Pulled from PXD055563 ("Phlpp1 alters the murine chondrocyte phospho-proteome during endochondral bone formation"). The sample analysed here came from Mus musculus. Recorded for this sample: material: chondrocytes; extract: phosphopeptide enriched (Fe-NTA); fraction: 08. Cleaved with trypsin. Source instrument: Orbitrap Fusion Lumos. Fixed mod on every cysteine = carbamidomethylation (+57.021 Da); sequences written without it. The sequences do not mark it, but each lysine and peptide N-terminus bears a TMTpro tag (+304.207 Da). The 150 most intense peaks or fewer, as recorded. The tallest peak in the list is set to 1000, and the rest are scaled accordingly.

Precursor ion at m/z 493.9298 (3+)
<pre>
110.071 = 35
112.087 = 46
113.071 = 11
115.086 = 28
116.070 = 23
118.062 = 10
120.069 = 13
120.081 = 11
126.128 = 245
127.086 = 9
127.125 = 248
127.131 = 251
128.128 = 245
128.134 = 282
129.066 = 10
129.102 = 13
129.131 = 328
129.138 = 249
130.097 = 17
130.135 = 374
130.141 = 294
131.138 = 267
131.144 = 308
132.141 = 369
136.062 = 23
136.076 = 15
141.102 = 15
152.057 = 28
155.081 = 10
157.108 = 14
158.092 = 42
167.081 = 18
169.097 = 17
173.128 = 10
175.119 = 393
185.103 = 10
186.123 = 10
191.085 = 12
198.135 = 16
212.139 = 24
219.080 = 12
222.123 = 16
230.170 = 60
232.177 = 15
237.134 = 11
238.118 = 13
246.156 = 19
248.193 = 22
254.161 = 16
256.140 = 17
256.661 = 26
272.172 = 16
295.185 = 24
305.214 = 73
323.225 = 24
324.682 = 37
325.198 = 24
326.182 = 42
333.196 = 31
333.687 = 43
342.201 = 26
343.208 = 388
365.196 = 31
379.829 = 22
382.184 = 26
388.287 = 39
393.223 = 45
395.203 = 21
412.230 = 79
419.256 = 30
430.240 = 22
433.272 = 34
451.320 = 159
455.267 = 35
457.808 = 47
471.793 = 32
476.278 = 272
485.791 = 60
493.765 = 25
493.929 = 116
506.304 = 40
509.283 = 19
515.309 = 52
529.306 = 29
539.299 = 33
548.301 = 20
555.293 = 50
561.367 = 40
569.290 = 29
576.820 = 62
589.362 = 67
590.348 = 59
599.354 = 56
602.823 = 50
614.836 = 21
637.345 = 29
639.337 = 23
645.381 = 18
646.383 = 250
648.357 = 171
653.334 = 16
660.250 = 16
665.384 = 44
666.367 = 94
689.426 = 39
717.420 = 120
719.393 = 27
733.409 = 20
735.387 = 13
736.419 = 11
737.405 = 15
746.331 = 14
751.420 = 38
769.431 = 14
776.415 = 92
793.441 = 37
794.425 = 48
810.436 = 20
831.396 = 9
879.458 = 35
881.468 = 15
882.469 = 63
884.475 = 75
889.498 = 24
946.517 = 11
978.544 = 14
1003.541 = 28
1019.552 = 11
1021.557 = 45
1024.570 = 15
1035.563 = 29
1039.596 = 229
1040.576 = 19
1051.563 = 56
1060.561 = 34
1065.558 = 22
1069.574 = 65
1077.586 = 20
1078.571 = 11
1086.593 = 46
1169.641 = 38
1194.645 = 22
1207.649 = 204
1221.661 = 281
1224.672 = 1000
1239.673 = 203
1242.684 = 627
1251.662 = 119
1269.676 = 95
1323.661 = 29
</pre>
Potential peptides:
  GGGLGAPRS[Phospho]PAR (0.99)
Modifications: phosphorylation on S9; Calculated mass: 1478.7680 Da; Error: -0.3 ppm; Matched intensity: 51%; Precursor neutral mass: 1478.768 Da; Order taken from the database: G1-G2, P7-R8
Assignments:
175.119  y1
246.156  y2
343.208  y3
382.184  y6(2+)
419.256  b2
476.278  b3
589.362  b4
646.383  b5
717.420  b6
485.791  b8(2+)
569.290  b9(2+)
653.334  b11(2+)
157.108  y1-H2O
158.092  y1-NH3
325.198  y3-H2O
326.182  y3-NH3
412.230  y4-H3PO4
665.384  y6-H3PO4
746.331  y6-NH3
333.196  y6-H3PO4(2+)
736.419  y7-H3PO4
793.441  y8-H3PO4
1039.596  b9-H3PO4
561.367  a4
689.426  a6
493.929  precursor(3+)
112.087  immonium R-NH3
305.214  tag ion
126.128  reporter
127.125  reporter
127.131  reporter
128.128  reporter
128.134  reporter
129.131  reporter
129.138  reporter
130.135  reporter
130.141  reporter
131.138  reporter
131.144  reporter
132.141  reporter